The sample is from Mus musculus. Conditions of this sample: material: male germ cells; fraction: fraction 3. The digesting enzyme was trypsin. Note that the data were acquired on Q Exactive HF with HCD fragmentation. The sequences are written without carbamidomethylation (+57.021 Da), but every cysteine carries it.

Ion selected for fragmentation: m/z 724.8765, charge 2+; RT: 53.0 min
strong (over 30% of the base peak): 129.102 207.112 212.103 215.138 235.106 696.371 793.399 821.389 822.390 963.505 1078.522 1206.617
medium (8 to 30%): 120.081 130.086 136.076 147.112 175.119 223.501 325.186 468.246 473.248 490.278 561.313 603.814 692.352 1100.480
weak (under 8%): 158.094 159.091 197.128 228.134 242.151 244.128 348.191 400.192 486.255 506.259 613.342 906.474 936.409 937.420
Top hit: EIKDGITMAPAFR, probability 99%
Elemental formula: C64H105N17O19S | Intensity explained: 46% | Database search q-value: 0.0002 | Protein match: Fibronectin type III and SPRY domain-containing protein 1 (Fsd1, Q7TPM6) | Position in protein: 119-131 | Species: Mus musculus | Order taken from the database: E1-I2, P10-F12
Fragment ions: {"immonium F": 120.081, "y1-NH3": 158.094, "y1": 175.119, "a2": 215.138, "KD internal": 244.128, "b4-H2O": 468.246, "y4-NH3": 473.248, "b4": 486.255, "y4": 490.278, "y5": 561.313, "y11++": 603.814, "y6": 692.352, "y7": 793.399, "y8": 906.474, "y9": 963.505, "y10": 1078.522, "y11": 1206.617}